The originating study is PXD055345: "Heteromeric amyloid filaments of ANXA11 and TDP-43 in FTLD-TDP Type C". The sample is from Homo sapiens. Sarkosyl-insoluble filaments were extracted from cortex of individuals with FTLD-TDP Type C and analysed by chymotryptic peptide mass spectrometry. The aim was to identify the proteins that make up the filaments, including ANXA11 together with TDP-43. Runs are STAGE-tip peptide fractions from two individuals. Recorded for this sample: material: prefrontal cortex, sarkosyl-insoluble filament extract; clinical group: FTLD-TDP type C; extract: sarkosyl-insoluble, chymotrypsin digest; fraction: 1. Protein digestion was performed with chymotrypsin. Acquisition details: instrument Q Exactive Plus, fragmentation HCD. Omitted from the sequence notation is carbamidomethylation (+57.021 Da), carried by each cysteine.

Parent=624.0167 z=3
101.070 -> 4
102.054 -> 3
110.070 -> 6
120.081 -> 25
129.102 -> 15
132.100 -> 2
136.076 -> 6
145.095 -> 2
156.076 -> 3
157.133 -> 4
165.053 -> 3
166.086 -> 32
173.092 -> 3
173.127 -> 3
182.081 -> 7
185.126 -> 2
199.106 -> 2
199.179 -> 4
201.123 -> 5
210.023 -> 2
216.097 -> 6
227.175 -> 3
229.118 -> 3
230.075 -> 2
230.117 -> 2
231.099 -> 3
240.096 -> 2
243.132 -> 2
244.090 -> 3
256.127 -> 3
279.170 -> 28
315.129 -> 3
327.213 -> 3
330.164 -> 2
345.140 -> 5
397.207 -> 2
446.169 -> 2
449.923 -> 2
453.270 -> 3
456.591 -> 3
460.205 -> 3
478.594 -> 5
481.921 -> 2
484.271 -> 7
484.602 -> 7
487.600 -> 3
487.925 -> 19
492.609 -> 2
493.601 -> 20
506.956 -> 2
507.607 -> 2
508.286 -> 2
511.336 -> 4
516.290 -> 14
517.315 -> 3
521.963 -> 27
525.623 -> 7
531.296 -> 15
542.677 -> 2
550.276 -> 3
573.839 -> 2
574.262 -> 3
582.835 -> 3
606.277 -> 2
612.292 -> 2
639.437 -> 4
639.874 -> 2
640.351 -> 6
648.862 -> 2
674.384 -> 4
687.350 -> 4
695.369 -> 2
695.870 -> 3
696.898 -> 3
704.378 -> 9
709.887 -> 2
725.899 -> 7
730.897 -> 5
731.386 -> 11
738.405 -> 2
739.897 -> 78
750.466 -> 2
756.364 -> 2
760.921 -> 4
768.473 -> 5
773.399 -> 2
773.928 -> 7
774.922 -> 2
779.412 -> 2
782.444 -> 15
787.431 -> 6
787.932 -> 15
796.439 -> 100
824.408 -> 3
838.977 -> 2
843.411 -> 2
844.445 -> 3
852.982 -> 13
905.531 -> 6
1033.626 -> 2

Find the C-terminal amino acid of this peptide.
F, that is, phenylalanine.

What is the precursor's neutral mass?
M = (m/z − 1.00728) × 3 = 1869.028 Da.

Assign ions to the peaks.
101.070: immonium Q; 102.054: immonium E; 110.070: immonium H; 120.081: immonium F; 157.133: internal-AI-CO; 166.086: y1; 185.126: internal-AI; 199.179: internal-II-CO; 216.097: internal-DQ-CO; 227.175: internal-II; 244.090: internal-DQ; 279.170: y2; 315.129: internal-DQA; 327.213: b3; 446.169: internal-MDQA; 453.270: b8++; 508.286: internal-IKEH; 511.336: b5; 517.315: b9++; 582.835: b10++; 640.351: b11++; 695.369: b12-H2O++; 695.870: b12-NH3++; 704.378: b12++; 730.897: b13-H2O++; 731.386: b13-NH3++; 739.897: b13++; 750.466: b7-H2O; 768.473: b7; 787.431: b14-H2O++; 787.932: b14-NH3++; 796.439: b14++; 852.982: b15++; 905.531: b8; 1033.626: b9

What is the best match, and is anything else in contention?
AVRAIKEHKMDQAIIF [99%]

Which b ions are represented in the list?
b3, b5, b7, b8, b9, b10, b11, b12, b13, b14 and b15.

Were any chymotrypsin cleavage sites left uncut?
Missed sites: 0.